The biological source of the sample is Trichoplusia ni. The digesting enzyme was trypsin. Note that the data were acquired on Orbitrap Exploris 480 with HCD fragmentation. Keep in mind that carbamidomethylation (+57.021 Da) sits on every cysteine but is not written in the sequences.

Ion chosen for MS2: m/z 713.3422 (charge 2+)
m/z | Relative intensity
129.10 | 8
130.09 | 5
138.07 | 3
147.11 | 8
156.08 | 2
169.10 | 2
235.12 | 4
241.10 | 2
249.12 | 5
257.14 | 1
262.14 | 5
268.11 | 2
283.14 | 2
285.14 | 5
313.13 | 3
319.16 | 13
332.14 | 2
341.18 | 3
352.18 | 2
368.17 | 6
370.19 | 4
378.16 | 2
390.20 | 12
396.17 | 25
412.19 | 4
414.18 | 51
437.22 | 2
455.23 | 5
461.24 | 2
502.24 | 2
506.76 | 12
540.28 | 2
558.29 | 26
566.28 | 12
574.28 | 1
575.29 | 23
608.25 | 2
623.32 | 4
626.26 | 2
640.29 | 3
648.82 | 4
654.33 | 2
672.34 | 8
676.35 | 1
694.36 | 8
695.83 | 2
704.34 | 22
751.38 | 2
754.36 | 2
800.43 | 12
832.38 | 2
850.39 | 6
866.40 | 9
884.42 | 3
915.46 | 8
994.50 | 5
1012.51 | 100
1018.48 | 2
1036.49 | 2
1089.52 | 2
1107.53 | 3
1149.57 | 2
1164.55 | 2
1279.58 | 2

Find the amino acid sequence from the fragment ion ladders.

Neutral mass 1424.670 Da (precursor m/z 713.3422, 2+).

y-ion ladder, read starting at the C-terminus, from H2O plus a proton (19.018):
y1 147.11: +128.09 = K
y2 262.14: +115.03 = D
y3 319.16: +57.02 = G
y4 390.20: +71.04 = A
y5 461.24: +71.04 = A
y6 558.29: +97.05 = P
y7 672.34: +114.05 = N
y8 800.43: +128.09 = K
y9 915.46: +115.03 = D
y10 1012.51: +97.05 = P
y11 1149.57: +137.06 = H
Delta (MH+ - last y): 276.11 = a gap consistent with E + F

b series | from N-terminus | start H+ (1.007):
b 414.18: +413.17 = a gap that this step does not resolve
b 626.26: +212.08 = a gap consistent with D + P
b 754.36: +128.10 = K
b 1036.49: +282.13 = a gap that this step does not resolve
b 1107.53: +71.04 = A
b 1164.55: +57.02 = G
b 1279.58: +115.03 = D
Between the last b ion and the whole peptide (MH+ - H2O): 128.09 = K

What the steps support is <276.11>HPDKNPAAGDK; they leave the rest open.

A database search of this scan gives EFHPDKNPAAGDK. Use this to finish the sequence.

276.11: EF, 276.111 by calculation
The whole peptide comes to 1424.668 Da, against 1424.670 measured.

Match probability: 99%
Matched peaks: y1-H2O+ (129.10), y1-NH3+ (130.09), y1+ (147.11), PA internal (169.10), HP internal (235.12), a2+ (249.12), FH-CO internal (257.14), y2+ (262.14), NPA internal (283.14), FH internal (285.14), y3+ (319.16), PDK internal (341.18), y4+ (390.20), b3-H2O+ (396.17), PAAGD internal (412.19), b3+ (414.18), PDKN internal (455.23), y5+ (461.24), y10++ (506.76), y6-H2O+ (540.28), y6+ (558.29), y11-H2O++ (566.28), y11++ (575.29), b5-H2O+ (608.25), PDKNPA internal (623.32), b5+ (626.26), b12++ (640.29), y12++ (648.82), y7-H2O+ (654.33), y7+ (672.34), parent-H2O++ (704.34), b6+ (754.36), y8+ (800.43), b7-H2O+ (850.39), y9+ (915.46), y10-H2O+ (994.50), y10+ (1012.51), b9-H2O+ (1018.48), b9+ (1036.49), b10-H2O+ (1089.52), b10+ (1107.53), y11+ (1149.57), b11+ (1164.55), b12+ (1279.58)